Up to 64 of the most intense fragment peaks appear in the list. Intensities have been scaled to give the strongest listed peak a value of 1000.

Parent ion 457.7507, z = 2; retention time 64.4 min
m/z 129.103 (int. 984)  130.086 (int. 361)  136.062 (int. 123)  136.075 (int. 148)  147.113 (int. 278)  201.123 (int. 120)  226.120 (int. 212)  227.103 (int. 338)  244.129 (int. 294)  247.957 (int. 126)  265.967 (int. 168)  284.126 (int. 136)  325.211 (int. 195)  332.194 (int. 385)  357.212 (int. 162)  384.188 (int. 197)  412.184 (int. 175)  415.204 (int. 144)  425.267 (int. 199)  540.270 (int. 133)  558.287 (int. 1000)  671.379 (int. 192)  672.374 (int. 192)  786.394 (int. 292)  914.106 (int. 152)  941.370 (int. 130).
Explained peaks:
558.29 y_6+
129.10 y_1-H2O+
332.19 y_4+
130.09 y_1-NH3+
227.10 b_2-NH3+
244.13 b_2+
786.39 y_8+
147.11 y_1+
226.12 b_2-H2O+
671.38 y_7+
412.18 internal PEGGA
357.21 b_3+
284.13 internal PEG
540.27 y_6-H2O+
201.12 y_2-NH3+
Best match: KDIPEGGAK (prob. 99%)
Calculated mass: 913.4869 Da | Precursor error: -0.1 ppm | Cleavages seen: 5 of 8 | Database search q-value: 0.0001 | Measured neutral mass: 913.487 Da | Order not fixed by the main ion series: P4-E5, G6-A8

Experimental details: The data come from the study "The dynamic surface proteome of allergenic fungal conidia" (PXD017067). The study profiles surface-exposed and secreted proteins of allergenic fungal conidia by trypsin shaving, comparing the Aspergillus fumigatus surface proteome across growth temperatures and germination stages, and extends the comparison to Alternaria alternata, Penicillium rubens and Cladosporium herbarum. Sample conditions: strain: CEA10; material: resting conidia. The protein sample was treated with trypsin for digestion. Instrument = Q Exactive.